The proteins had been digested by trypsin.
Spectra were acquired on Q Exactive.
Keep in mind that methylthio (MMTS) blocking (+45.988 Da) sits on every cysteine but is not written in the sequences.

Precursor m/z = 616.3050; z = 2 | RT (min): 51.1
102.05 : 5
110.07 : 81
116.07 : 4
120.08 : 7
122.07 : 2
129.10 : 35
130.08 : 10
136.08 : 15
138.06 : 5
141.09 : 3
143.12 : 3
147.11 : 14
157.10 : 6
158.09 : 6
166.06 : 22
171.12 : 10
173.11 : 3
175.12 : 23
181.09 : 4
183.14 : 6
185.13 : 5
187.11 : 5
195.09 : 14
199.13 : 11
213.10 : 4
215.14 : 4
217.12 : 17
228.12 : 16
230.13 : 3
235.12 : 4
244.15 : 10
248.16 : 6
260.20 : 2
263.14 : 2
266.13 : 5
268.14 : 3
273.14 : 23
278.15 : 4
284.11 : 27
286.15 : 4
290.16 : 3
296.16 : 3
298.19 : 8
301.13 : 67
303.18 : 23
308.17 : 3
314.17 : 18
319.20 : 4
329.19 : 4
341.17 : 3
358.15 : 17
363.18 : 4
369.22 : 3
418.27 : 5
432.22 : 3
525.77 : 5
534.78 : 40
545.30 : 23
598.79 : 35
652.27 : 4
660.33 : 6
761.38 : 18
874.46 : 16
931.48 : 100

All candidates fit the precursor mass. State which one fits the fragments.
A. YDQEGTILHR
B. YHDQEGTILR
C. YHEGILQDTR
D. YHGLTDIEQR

D: YHGLTDIEQR.

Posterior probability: 99%
Matched peaks: 110.07 imm. H; 136.08 imm. Y; 158.09 y1-NH3; 175.12 y1; 215.14 internal LT; 273.14 a2; 286.15 y2-NH3; 301.13 b2; 303.18 y2; 308.17 internal HGL; 358.15 b3; 432.22 y3; 525.77 y9-H2O++; 534.78 y9++; 545.30 y4; 660.33 y5; 761.38 y6; 874.46 y7; 931.48 y8